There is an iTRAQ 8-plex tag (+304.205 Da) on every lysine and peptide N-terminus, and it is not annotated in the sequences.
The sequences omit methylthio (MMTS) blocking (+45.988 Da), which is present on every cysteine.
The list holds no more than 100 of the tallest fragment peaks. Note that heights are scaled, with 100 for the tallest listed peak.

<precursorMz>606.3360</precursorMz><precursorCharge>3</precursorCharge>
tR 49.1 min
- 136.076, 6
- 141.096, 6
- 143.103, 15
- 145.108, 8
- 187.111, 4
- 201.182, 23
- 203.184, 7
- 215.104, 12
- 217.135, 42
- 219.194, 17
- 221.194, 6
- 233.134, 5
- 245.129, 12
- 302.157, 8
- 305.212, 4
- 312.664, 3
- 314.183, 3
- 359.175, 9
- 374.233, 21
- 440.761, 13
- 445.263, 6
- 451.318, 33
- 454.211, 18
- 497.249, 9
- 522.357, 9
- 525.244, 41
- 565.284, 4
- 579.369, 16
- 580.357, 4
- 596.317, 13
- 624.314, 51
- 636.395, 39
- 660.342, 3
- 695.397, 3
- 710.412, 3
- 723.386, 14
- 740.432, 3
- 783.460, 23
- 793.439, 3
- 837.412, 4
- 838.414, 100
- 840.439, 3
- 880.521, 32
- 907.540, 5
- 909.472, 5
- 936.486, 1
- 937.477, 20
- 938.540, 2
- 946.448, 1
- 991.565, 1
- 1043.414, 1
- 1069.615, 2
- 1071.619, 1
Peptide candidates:
1. CAVVDVPFGGAK - 99%
Calculated monoisotopic mass: 1815.9837 Da
Mass error: +1.4 ppm
Bond coverage: 11 of 11
Assignments:
b5	838.414
b3	624.314
int(PF-CO)	217.135
b2	525.244
y4	636.395
y1	451.318
y6	880.521
y5	783.460
b6	937.477
b1	454.211
y3	579.369
b4	723.386
a3	596.317
y6++	440.761
int(VD)	215.104
int(PF)	245.129
y2	522.357
a2	497.249
cleaved tag	305.212

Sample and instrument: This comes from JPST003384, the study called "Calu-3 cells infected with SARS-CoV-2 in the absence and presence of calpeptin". The origin of the sample is Homo sapiens. The sample: strain: Calu-3; material: cells. Protein digestion was performed with trypsin. Acquisition instrument: TripleTOF 5600.